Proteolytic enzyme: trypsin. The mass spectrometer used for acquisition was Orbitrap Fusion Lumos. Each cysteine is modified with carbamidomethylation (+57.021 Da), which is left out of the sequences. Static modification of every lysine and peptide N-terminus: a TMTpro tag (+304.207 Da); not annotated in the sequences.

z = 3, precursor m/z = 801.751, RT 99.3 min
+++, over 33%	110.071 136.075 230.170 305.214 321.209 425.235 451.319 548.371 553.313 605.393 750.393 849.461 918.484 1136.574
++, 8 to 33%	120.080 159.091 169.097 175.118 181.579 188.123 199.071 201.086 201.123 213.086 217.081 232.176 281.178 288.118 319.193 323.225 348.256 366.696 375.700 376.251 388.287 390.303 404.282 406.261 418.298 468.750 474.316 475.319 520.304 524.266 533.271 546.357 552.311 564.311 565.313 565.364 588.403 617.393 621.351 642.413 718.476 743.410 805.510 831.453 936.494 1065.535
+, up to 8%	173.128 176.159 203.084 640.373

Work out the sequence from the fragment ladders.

From precursor m/z 801.751 and charge 3+, the neutral mass comes to 2402.231 Da.

y ladder from the C-terminus, baseline water + proton = 19.018:
y1 451.319: +432.301 = K(+304.21)
y2 548.371: +97.052 = P
y3 605.393: +57.022 = G
y4 718.476: +113.083 = L/I
y5 805.510: +87.034 = S
The last y ion falls 1597.73 short of MH+, which corresponds to an open gap

b ions read from the N-terminal end; the starting point is a proton (1.007):
b1 406.261: +405.254 = T with the terminal +304.21
b2 520.304: +114.043 = N
b3 621.351: +101.047 = T
b4 750.393: +129.042 = E
b5 849.461: +99.068 = V
b6 936.494: +87.033 = S
b7 1065.535: +129.041 = E
b8 1136.574: +71.039 = A

Between the cleavages of b 1136.574 and y 805.510, by the precursor mass: 462.16 = an open gap

From these steps alone: TNTEVSEA[462.16]SLGPK. I and L are not distinguished.

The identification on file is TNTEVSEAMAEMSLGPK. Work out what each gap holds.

MAEM weighs 462.161, for the gap of 462.16.
Whole peptide: calculated 2402.232 Da, measured 2402.231.

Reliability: 0.99
Interpreted peaks:
451.319 → y1
548.371 → y2
605.393 → y3
718.476 → y4
805.510 → y5
406.261 → b1
520.304 → b2
621.351 → b3
750.393 → b4
849.461 → b5
936.494 → b6
1065.535 → b7
1136.574 → b8
831.453 → b5-H2O
918.484 → b6-H2O
288.118 → internal SEA
305.214 → cleaved tag